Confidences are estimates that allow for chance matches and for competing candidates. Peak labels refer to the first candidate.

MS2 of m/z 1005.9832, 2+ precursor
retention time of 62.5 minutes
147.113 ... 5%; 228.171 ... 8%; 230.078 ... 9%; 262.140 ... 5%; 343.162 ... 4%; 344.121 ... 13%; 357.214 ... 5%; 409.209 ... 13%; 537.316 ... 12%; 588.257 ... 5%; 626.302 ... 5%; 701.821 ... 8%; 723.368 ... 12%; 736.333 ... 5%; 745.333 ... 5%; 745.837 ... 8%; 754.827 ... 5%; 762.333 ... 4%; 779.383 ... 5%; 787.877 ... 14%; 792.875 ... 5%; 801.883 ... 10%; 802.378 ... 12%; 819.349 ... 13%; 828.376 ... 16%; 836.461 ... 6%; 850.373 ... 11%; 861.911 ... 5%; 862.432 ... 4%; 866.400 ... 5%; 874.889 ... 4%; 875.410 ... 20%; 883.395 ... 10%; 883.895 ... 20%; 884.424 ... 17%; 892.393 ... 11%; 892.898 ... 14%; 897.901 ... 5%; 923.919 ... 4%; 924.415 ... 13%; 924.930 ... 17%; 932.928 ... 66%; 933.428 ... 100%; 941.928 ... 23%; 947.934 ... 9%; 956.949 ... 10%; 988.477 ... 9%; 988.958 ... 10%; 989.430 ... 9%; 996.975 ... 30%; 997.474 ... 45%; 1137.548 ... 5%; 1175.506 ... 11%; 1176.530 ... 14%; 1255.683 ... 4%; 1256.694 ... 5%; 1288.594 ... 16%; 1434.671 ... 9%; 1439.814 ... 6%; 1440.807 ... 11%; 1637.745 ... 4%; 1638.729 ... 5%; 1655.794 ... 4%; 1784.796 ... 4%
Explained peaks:
m/z 147.113: y1+
m/z 262.140: y2+
m/z 409.209: y3+
m/z 723.368: y6+
m/z 836.461: y7+
m/z 989.430: y8+
m/z 1434.671: y12+
m/z 892.393: y15++
m/z 228.171: b2+
m/z 357.214: b3+
m/z 1175.506: b10+
m/z 588.257: b10++
m/z 1288.594: b11+
m/z 701.821: b12++
m/z 745.333: b13++
m/z 801.883: b14++
m/z 875.410: b15++
m/z 932.928: b16++
m/z 883.395: y15-H2O++
m/z 947.934: y16-NH3++
m/z 736.333: b13-H2O++
m/z 792.875: b14-H2O++
m/z 866.400: b15-H2O++
m/z 923.919: b16-H2O++
m/z 924.415: b16-NH3++
m/z 996.975: precursor-H2O++
m/z 997.474: precursor-NH3++
m/z 745.837: b13++ isotope
m/z 802.378: b14++ isotope
m/z 883.895: y15-H2O++ isotope
m/z 892.898: y15++ isotope
m/z 933.428: b16++ isotope
Top candidate: VKEGYFANIDINSLFDK and a calcium ion in place of two protons (+37.947 Da), position not fixed by the fragments
Assignment confidence: very likely

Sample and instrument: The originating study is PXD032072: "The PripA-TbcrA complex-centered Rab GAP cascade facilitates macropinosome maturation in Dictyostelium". Sample from Dictyostelium discoideum. The protein sample was treated with trypsin for digestion. MS/MS on Q Exactive, fragmentation by HCD.